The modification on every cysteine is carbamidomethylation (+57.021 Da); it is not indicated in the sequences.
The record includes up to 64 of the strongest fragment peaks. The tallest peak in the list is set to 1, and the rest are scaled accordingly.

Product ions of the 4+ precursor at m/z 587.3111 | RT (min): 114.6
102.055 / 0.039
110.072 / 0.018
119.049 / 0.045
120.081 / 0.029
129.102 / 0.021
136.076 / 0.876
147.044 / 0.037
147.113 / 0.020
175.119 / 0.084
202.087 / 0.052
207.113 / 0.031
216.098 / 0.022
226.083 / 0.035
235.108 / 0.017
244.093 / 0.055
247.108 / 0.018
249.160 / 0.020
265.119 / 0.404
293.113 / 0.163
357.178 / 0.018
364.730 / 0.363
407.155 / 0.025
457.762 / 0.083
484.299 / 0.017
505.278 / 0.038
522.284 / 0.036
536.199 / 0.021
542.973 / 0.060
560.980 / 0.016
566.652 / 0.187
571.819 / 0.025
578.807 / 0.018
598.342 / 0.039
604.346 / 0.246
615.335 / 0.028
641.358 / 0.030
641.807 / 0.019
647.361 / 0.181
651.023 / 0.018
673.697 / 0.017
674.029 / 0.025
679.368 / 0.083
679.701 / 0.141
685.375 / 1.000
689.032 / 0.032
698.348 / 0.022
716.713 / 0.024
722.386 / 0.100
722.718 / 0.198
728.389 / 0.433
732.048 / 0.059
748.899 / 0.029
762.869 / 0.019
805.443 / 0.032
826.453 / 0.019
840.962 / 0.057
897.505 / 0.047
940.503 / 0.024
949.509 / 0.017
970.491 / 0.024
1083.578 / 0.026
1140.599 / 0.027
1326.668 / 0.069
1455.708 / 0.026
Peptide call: YENELALRQSVEADINGLRR (high, 99%)
Mods: none; Monoisotopic mass: 2345.2088 Da; Share of listed intensity explained: 78%; Backbone bonds with an ion: 14 of 19; Protein: Keratin, type I cytoskeletal 13 (KRT13, P13646); Order not shown by the fragments: A13-D14, I15-R19
Fragment matches: 685.38 y18+++, 136.08 Y immonium, 728.39 y19+++, 265.12 a2, 364.73 y6++, 604.35 y16+++, 566.65 y15+++, 647.36 y17+++, 293.11 b2, 175.12 y1, 679.37 y12++, 457.76 y8++, 542.97 y14+++, 840.96 y15-NH3++, 244.09 int(EN), 598.34 y5-NH3, 102.06 E immonium, 505.28 y13+++, 522.28 y9++, 226.08 int(EN-H2O), 805.44 y14-NH3++, 748.90 y13-NH3++, 615.34 y11++, 407.16 b3, 571.82 y10++, 216.10 int(QS), 536.20 b4, 826.45 y7-NH3, 357.18 int(NEL), 484.30 y4-NH3

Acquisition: Sample source (organism): Homo sapiens. Experimental condition: material: stimulated saliva; extract: LysC and trypsin digest; method: nano-LC C18 reversed phase, Q Exactive HF, top12 DDA HCD. Peptides were generated by digestion with trypsin. The technique used to fragment the peptides was HCD.